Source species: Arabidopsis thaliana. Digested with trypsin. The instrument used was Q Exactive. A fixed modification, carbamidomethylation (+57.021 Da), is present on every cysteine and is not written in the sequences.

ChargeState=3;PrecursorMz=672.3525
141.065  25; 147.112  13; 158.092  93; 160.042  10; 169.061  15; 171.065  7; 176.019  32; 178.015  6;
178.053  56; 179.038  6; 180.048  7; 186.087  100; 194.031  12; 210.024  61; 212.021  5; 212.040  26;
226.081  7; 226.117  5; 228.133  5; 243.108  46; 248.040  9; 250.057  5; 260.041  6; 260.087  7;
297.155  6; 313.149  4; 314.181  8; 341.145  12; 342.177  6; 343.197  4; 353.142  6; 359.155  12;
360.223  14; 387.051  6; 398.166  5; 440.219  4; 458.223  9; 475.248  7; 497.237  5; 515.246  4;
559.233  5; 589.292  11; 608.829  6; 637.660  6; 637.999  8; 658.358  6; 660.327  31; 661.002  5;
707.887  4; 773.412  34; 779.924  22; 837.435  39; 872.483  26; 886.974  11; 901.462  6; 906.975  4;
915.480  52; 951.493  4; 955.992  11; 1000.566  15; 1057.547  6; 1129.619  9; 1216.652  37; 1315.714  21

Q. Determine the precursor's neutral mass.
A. 2014.036 Da = 3 × (m/z − 1.00728).

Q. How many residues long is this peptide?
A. The peptide has 20 residues.

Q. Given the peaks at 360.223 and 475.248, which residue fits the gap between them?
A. A residue mass of 115.027, that of aspartate (D), matches the observed gap of 115.025.

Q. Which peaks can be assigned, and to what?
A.
* 147.112 = y1 +K
* 360.223 = y3 +NV
* 475.248 = y4 +D
* 589.292 = y5 +N
* 660.327 = y6 +A
* 773.412 = y7 +L
* 872.483 = y8 +V
* 1000.566 = y9 +K
* 1129.619 = y10 +E
* 1216.652 = y11 +S
* 608.829 = y11 2+
* 1315.714 = y12 +V
* 658.358 = y12 2+
* 707.887 = y13 2+ +V
* 779.924 = y15 2+ +GS
* 837.435 = y16 2+ +N(deam)
* 886.974 = y17 2+ +V
* 915.480 = y18 2+ +G
* 186.087 = b2 +NA
* 243.108 = b3 +G
* 342.177 = b4 +V
* 343.197 = y3-NH3
* 458.223 = y4-NH3
* 906.975 = y18-NH3 2+
* 169.061 = b2-NH3
* 226.081 = b3-NH3
* 158.092 = a2
* 314.181 = a4
* 228.133 = internal-AGV
* 260.087 = internal-N(deam)GS
* 359.155 = internal-VN(deam)GS

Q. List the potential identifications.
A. NAGVN(deam)GSVVSEKVLANDNVK
P(correct): 99%

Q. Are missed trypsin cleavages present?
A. Number missed: 1, directly after K12.

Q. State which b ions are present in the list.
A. b2, b3 and b4.

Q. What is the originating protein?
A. Chaperonin 60 subunit beta 2, chloroplastic (CPN60B2, Q9LJE4), residues 509 to 528 (other genes whose proteins hold it: 2).

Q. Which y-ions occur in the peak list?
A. y1, y3, y4, y5, y6, y7, y8, y9, y10, y11, y12, y13, y15, y16, y17 and y18.